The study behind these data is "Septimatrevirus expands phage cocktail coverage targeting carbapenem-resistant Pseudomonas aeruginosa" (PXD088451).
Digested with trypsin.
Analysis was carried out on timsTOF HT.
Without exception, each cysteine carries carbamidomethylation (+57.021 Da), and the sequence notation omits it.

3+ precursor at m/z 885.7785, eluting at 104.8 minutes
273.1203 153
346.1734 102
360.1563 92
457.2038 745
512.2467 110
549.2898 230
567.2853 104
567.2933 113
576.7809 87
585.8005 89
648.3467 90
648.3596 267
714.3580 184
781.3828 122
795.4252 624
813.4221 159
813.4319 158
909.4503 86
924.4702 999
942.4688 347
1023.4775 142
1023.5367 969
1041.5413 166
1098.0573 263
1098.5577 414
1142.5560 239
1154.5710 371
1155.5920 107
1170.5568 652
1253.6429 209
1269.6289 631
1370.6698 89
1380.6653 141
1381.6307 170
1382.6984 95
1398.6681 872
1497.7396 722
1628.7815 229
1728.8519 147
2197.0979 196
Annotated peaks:
| m/z | ion |
|---|---|
| 549.2898 | y5 |
| 648.3596 | y6 |
| 795.4252 | y7 |
| 924.4702 | y8 |
| 1023.5367 | y9 |
| 1170.5568 | y10 |
| 585.8005 | y10++ |
| 1269.6289 | y11 |
| 1398.6681 | y12 |
| 1497.7396 | y13 |
| 576.7809 | y10-H2O++ |
| 1380.6653 | y12-H2O |
| 1381.6307 | y12-NH3 |
| 273.1203 | internal SGQ |
| 567.2853 | internal PGGLQN |
ID: ATSGQPGGLQNFVEVM[+15.9949]VEFVDTSVK [strong, 90%]
Mods: oxidation on M16; Molecular formula: C116H183N29O40S; Calculated monoisotopic mass: 2654.2898 Da; Precursor error: +9.0 ppm; Cleavages seen: 9 of 24; Order taken from the database: A1-F12, D21-K25